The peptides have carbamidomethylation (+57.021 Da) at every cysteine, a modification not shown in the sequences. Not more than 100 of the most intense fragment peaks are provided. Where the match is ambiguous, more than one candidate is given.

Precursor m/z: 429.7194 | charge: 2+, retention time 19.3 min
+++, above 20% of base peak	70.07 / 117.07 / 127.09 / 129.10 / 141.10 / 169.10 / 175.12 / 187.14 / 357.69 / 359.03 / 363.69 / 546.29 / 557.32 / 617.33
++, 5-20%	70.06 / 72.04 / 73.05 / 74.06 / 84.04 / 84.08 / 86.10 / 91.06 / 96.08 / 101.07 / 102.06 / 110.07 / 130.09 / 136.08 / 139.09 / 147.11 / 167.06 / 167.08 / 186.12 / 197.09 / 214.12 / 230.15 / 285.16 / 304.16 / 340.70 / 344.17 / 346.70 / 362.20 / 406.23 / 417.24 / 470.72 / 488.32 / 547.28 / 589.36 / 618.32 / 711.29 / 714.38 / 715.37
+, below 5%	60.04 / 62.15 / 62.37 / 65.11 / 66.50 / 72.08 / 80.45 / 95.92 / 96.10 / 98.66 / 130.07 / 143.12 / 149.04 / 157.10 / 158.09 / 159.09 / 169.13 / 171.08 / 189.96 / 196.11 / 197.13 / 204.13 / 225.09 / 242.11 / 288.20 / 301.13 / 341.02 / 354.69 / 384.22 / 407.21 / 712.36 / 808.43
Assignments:
| m/z | ion |
|---|---|
| 60.04 | imm. S |
| 70.07 | imm. P |
| 84.04 | imm. E-H2O |
| 86.10 | imm. L/I |
| 102.06 | imm. E |
| 117.07 | a2 |
| 158.09 | y1-NH3 |
| 175.12 | y1 |
| 214.12 | a3 |
| 242.11 | b3 |
| 288.20 | y2 |
| 357.69 | y6 2+ |
| 417.24 | y3 |
| 546.29 | y4 |
| 617.33 | y5 |
| 714.38 | y6 |
Candidate sequences:
  GSPAEELR 0.99
Theoretical neutral mass: 857.4243 Da
Mass error: -0.1 ppm
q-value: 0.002
Measured neutral mass: 857.424 Da
Order not fixed by the main ion series: G1-S2

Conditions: The peptides come from proteins digested with trypsin. Peptides were fragmented with HCD and the spectra were recorded on Q Exactive.